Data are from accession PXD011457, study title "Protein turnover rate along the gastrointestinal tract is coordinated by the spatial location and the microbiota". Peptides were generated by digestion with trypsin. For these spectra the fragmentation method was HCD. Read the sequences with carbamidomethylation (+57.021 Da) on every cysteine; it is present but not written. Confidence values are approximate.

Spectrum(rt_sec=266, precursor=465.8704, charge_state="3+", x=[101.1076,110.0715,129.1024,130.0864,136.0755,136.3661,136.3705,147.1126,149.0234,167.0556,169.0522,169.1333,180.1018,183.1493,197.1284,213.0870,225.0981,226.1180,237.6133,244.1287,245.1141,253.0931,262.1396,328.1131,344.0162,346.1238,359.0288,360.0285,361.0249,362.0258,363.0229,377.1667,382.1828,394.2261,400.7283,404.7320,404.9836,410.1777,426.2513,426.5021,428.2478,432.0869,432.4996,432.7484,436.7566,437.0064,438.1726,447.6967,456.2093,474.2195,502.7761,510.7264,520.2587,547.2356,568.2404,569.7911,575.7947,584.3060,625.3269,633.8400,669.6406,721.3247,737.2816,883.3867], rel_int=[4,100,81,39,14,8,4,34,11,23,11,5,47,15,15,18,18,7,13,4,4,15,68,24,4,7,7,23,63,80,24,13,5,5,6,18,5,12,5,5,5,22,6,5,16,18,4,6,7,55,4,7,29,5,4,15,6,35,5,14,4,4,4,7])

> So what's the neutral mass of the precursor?
That works out to 1394.589 Da: (m/z − 1.00728) × 3.

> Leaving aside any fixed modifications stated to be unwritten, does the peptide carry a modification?
Yes, the peptide has oxidation on M2.

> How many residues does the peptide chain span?
It has 12 residues.

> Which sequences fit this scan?
* LM[Oxidation]DHGQSHPDDK (prob. 99%)

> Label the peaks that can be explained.
147.1126 → y1
262.1396 → y2
377.1667 → y3
474.2195 → y4
237.6133 → y4^2+
883.3867 → y8
510.7264 → y9^2+
568.2404 → y10^2+
129.1024 → y1-H2O
130.0864 → y1-NH3
244.1287 → y2-H2O
245.1141 → y2-NH3
456.2093 → y4-H2O
197.1284 → b2-CH4SO
721.3247 → b7-CH4SO
328.1131 → PDD internal
410.1777 → HGQS internal
438.1726 → DHGQ internal
101.1076 → immonium K
110.0715 → immonium H

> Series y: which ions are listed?
y1, y2, y3, y4, y8, y9 and y10.

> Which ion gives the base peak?
That's immonium H at m/z 110.0715, in other words the immonium ion of histidine.

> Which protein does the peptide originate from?
MICOS complex subunit Mic27 (Apool, Q78IK4), residues 247 to 258.

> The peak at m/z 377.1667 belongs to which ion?
Assignment for m/z 377.1667: y3, i.e. the last 3 residues (DDK), charge 1+.